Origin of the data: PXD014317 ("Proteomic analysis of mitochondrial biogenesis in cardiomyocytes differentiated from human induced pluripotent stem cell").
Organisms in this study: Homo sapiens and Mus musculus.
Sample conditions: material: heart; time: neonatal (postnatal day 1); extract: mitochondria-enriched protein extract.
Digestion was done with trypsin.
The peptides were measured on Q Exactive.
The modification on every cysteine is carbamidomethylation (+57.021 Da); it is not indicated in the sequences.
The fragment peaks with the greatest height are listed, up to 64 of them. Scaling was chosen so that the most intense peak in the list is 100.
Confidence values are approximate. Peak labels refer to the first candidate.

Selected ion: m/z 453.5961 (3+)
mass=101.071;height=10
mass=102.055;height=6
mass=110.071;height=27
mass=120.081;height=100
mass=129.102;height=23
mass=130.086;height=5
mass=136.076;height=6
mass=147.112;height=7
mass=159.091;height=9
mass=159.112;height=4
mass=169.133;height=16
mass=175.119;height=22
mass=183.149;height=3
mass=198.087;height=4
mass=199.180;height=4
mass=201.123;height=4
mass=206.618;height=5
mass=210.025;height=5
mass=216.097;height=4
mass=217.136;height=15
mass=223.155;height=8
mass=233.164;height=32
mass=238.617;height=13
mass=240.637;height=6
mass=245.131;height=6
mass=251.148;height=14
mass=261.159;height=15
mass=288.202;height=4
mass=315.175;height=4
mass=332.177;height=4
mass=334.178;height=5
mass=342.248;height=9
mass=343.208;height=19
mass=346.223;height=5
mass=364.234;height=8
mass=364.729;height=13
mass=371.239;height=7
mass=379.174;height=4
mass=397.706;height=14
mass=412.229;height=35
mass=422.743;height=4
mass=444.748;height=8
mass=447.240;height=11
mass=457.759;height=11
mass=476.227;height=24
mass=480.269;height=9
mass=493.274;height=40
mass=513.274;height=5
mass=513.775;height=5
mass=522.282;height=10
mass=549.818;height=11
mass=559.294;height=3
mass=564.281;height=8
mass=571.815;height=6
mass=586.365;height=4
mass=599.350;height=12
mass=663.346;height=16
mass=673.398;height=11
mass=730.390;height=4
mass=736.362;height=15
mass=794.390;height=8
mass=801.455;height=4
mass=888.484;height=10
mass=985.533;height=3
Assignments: 175.119 y_1 +R; 371.239 y_3 +PV; 586.365 y_5 +SK; 673.398 y_6 +S; 801.455 y_7 +Q; 888.484 y_8 +S; 444.748 y_8^2; 985.533 y_9 +P; 493.274 y_9^2; 549.818 y_10^2 +L; 261.159 b_2 +FL; 233.164 a_2; 101.071 imm(Q); 120.081 imm(F)
Candidate sequences: {"FLLPSQSSKPVR": "confident"}
Modified residues: none; Monoisotopic mass: 1357.7718 Da; Mass error: -3.9 ppm; Bond coverage: 8 of 11; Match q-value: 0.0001